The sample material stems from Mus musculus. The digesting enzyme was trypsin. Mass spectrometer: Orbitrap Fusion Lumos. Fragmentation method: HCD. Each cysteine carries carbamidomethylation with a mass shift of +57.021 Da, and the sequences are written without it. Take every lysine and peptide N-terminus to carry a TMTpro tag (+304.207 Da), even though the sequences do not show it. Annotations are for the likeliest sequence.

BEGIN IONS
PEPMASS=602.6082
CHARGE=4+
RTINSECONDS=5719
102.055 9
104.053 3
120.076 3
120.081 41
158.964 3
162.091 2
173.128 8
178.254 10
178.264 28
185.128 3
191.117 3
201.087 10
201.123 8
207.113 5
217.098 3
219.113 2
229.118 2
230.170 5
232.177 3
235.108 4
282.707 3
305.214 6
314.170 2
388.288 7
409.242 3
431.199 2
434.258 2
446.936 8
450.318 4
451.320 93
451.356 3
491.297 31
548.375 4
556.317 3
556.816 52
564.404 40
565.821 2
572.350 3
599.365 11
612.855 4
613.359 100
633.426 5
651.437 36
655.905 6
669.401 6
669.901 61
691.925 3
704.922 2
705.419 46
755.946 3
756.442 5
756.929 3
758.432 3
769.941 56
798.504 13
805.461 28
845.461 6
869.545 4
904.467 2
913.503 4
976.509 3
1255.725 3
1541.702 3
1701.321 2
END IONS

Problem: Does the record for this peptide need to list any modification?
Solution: No modifications to list.

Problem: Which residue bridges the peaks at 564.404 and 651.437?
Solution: Gap of 87.033 observed, consistent with residue mass 87.032 for serine (S).

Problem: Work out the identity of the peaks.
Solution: y1 at 451.320, y2 at 564.404, y2(2+) at 282.707, y3 at 651.437, y4 at 798.504, y5 at 869.545, b1 at 434.258, b3(2+) at 491.297, b4(2+) at 556.816, b5(2+) at 613.359, b6(2+) at 669.901, b7(2+) at 705.419, b8(2+) at 769.941, b9(2+) at 805.461, y3-H2O at 633.426, b11-H2O(2+) at 913.503, int(SL-CO) at 173.128, int(LA) at 185.128, int(AF-CO) at 191.117, int(AE) at 201.087, int(SL) at 201.123, int(FS-CO) at 207.113, int(FS-H2O) at 217.098, int(AF) at 219.113, int(FS) at 235.108, int(LAE) at 314.170, E immonium at 102.055, M immonium at 104.053, F immonium at 120.081, whole tag at 305.214

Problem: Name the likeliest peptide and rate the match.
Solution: EKDMLLAEAFSLK
Match probability: 99%

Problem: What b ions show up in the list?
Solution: b1, b3, b4, b5, b6, b7, b8 and b9.

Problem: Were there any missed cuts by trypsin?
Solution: 1, located after K2.